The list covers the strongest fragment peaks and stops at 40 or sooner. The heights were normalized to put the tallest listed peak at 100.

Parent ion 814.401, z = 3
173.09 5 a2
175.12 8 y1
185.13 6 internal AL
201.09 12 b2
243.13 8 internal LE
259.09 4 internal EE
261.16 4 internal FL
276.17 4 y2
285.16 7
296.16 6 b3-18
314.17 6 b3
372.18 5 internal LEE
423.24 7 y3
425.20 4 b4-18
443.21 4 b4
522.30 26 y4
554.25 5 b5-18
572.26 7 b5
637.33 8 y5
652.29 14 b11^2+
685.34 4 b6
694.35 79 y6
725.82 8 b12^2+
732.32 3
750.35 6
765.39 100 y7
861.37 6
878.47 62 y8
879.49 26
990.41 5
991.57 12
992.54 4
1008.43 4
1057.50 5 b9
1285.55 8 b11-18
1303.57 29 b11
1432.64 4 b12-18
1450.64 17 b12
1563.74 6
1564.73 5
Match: EALEELEKDMDFLLAGDVFTR
Chance of being right: 99%
Also possible: n/a
Modified residues: none
Chemical formula: C108H169N25O37S
Calculated monoisotopic mass: 2440.1832 Da
Observed mass: 2440.181 Da

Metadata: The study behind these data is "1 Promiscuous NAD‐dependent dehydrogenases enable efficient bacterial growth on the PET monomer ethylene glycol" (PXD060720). Source species: Paracoccus denitrificans SD1. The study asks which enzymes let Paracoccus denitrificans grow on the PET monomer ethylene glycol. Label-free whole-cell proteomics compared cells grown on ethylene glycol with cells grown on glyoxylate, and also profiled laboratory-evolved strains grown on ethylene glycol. Cleaved with trypsin. Recorded with HCD fragmentation (instrument: Orbitrap Exploris 480).